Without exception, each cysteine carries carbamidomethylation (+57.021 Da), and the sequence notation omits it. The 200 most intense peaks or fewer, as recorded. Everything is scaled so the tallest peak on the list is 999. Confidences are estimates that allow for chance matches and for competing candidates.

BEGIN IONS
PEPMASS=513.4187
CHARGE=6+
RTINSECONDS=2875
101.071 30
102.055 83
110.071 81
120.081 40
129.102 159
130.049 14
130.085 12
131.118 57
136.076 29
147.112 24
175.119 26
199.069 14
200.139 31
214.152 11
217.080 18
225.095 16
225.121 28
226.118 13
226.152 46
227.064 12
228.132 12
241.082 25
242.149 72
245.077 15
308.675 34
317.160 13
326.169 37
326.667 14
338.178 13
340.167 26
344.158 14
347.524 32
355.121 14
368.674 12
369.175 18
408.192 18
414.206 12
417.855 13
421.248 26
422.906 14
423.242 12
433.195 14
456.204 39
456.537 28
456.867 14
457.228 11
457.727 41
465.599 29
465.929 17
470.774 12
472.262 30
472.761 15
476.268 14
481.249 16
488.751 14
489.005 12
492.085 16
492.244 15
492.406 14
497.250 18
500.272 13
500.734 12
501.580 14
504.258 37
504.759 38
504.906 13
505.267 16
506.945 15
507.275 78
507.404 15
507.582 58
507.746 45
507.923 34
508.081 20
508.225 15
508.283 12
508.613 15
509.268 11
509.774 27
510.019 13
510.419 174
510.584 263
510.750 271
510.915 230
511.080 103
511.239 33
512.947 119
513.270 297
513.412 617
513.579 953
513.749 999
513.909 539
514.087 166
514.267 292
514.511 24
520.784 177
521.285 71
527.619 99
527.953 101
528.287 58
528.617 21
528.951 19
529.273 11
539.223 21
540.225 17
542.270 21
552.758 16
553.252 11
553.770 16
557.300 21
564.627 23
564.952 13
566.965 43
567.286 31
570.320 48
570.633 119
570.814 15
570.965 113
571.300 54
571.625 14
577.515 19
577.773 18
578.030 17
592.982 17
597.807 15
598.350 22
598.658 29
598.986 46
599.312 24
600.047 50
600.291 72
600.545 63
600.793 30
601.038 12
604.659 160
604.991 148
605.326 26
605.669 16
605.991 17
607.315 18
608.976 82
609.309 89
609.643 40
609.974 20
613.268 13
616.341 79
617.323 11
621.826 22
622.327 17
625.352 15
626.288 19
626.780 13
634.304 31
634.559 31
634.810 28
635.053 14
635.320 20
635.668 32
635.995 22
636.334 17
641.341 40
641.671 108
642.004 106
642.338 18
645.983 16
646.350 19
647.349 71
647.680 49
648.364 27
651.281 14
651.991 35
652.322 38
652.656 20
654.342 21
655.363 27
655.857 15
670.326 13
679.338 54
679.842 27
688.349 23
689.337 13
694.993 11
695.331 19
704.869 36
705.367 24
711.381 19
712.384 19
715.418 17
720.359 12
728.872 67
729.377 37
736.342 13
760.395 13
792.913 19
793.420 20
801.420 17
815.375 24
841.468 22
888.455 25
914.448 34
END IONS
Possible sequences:
- ERQQHGEKEEDEGEQPRPFPFPRPR: 90%
Chemical formula: C132H199N43O43
Precursor error: -0.7 ppm
Share of listed intensity explained: 23%
Bond coverage: 13 of 24
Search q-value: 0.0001
Measured neutral mass: 3074.469 Da
Peak labels: 101.071 = Imm-Q, 102.055 = a1, 110.071 = Imm-H, 120.081 = Imm-F, 175.119 = y1, 340.167 = b5^2, 368.674 = b6^2, 414.206 = b3, 433.195 = b7^2, 456.204 = b11^3, 456.537 = b11^3 13C, 465.599 = y11^3, 497.250 = b8^2, 508.613 = y12^3, 510.419 = precursor-H2O^6, 510.584 = precursor-NH3^6, 510.750 = precursor-NH3^6 13C, 510.915 = precursor-NH3^6 13C2, 511.080 = precursor-NH3^6 13C3, 527.619 = y13^3, 527.953 = y13^3 13C, 528.287 = y13^3 13C2, 528.617 = y13^3 13C3, 542.270 = b4, 552.758 = b9-H2O^2, 553.252 = b9-NH3^2, 570.633 = y14^3, 570.965 = y14^3 13C, 571.300 = y14^3 13C2, 608.976 = y15^3, 609.309 = y15^3 13C, 609.643 = y15^3 13C2, 609.974 = y15^3 13C3, 625.352 = y10-NH3^2, 626.288 = b10^2, 651.991 = y16^3, 652.322 = y16^3 13C, 652.656 = y16^3 13C2, 655.363 = y5-NH3, 736.342 = b6

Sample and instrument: Bead-beating lysis in 5% SDS, S-Trap digestion with trypsin, 1 µg peptides on 75 cm PepMap C18 nanoLC, 140 min gradient, Orbitrap Exploris 480 DDA top-15. Recorded for this sample: material: tempeh; extract: SDS lysate, S-Trap tryptic peptides. Peptides were generated by digestion with trypsin. The peptide ions were fragmented by HCD; the mass spectrometer was Orbitrap Exploris 480.